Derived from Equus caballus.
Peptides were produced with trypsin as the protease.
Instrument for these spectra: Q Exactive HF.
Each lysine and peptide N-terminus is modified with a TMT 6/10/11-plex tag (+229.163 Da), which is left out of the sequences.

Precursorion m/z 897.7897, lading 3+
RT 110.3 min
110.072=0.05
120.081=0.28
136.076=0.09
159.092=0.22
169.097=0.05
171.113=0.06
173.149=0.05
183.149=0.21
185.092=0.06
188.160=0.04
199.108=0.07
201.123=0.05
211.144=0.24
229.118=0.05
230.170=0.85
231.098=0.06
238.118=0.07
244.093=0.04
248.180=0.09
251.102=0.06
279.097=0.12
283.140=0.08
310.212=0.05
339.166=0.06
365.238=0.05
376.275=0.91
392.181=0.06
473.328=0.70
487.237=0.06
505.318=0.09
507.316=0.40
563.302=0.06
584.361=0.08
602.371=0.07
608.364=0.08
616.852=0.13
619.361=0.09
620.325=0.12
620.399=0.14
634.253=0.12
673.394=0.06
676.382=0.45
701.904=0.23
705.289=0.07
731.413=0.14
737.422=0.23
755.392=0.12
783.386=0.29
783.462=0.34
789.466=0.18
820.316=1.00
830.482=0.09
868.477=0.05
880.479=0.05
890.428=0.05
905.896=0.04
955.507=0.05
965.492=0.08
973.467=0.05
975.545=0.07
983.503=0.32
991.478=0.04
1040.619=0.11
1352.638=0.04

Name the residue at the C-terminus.
Lysine [K].

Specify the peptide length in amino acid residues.
20 residues long.

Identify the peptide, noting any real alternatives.
EGFGYLSPTGTTEFWLGNEK
Assignment confidence: 0.99

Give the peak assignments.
{"376.275": "y1", "505.318": "y2", "619.361": "y3", "676.382": "y4", "789.466": "y5", "975.545": "y6", "563.302": "b3", "620.325": "b4", "783.386": "b5", "983.503": "b7", "965.492": "b7-H2O", "755.392": "a5", "955.507": "a7", "120.081": "immonium F", "136.076": "immonium Y", "159.092": "immonium W", "230.170": "tag ion"}

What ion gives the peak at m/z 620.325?
The identity of the m/z 620.325 peak is b4: the first 4 residues (EGFG), charge 1+.

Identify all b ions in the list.
b3, b4, b5 and b7.

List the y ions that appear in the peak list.
y1, y2, y3, y4, y5 and y6.

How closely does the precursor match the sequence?
A theoretical m/z of 897.7951 puts the error at -6.0 ppm.